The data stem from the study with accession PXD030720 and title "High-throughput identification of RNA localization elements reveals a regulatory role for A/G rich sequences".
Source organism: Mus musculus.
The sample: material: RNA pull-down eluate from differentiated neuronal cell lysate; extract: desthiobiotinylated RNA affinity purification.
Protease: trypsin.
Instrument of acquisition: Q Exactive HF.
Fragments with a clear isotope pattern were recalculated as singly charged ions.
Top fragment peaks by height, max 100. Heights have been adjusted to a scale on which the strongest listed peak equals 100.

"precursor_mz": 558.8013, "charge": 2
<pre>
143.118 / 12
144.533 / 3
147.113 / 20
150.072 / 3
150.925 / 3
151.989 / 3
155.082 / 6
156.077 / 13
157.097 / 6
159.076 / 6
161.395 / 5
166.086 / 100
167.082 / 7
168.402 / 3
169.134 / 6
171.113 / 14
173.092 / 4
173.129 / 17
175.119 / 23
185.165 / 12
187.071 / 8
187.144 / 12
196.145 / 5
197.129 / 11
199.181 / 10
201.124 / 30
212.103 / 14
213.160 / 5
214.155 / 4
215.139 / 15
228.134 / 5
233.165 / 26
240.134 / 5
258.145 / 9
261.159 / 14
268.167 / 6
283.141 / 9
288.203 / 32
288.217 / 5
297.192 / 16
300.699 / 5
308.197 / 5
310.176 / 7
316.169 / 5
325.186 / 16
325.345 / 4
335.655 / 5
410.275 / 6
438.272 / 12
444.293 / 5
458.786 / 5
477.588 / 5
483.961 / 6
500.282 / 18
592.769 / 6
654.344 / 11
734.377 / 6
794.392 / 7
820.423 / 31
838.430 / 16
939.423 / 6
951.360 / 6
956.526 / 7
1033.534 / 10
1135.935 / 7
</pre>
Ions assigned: 166.086 [y1+ +F]; 155.082 [b2+ +GP]; 212.103 [b3+ +G]; 325.186 [b4+ +L]; 438.272 [b5+ +L]; 654.344 [b7+ +ES]; 838.430 [b9+ +PS]; 261.159 [y2-H2O+]; 820.423 [b9-H2O+]; 297.192 [a4+]; 410.275 [a5+]; 268.167 [PGL internal]
Peptide call: GPGLLESPSIF (0.99)
PTMs: none | Precursor error: +1.6 ppm | Matched intensity: 34% | Bond coverage: 7 of 10 | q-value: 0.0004 | Source protein: La-related protein 4B (Larp4b, Q6A0A2) | Precursor neutral mass: 1115.588 Da | Termini: one end was not made by the enzyme | Residues the ladder does not order: G1-P2, E6-S7, P8-S9